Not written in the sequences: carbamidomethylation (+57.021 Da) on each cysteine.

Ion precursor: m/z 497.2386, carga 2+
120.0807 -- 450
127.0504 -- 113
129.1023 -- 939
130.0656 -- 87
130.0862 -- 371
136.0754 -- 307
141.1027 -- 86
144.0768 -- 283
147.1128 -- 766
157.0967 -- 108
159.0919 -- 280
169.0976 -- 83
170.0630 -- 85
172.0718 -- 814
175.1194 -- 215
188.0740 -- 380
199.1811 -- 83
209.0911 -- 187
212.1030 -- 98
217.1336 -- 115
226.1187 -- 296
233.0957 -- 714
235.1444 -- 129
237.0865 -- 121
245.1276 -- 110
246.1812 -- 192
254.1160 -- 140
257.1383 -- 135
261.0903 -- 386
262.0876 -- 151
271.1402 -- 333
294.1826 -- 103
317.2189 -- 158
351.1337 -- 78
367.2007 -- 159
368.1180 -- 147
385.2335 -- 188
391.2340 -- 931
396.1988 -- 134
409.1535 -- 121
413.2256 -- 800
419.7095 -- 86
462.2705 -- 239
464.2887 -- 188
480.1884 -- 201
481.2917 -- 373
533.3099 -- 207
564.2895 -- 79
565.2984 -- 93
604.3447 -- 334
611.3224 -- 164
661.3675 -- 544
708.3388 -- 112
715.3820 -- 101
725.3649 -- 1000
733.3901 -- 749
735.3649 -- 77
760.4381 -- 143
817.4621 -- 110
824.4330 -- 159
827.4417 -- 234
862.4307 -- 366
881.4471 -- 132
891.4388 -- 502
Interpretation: MEEAAAPFK - high
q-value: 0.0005 | From protein: Complement component c3b, tandem duplicate 1 (LOC127354096, A0A8C4GSL5) | Position in protein: 1364-1372 | Organism: Dicentrarchus labrax | Observed mass: 992.463 Da | Residues whose order the peaks leave open: none
Peak identities:
129.1023 → y1-H2O
391.2340 → y3
147.1128 → y1
733.3901 → y7
233.0957 → a2
120.0807 → F immonium
261.0903 → b2
130.0862 → y1-NH3
862.4307 → y8
604.3447 → y6
462.2705 → y4
533.3099 → y5
367.2007 → y7++
294.1826 → y2
715.3820 → y7-H2O

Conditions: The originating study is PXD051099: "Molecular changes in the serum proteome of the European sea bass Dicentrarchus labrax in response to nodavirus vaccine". The biological material was derived from Dicentrarchus labrax. Sample details: material: blood serum. Cleavage enzyme: trypsin. MS used: Orbitrap Exploris 480.